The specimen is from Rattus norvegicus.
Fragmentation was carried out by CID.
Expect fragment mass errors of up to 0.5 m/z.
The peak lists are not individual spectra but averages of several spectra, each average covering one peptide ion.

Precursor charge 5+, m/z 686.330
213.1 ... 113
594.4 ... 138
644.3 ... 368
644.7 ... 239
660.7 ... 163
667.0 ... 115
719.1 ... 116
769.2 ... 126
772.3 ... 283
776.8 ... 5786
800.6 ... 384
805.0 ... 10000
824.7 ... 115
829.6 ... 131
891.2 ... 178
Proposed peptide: LVLPGGIDTHTHMQFPFMGSQSVDDFHQGTK
Chance of being right: 60%
Other candidates: something else 40%
Annotated peaks: nothing assigned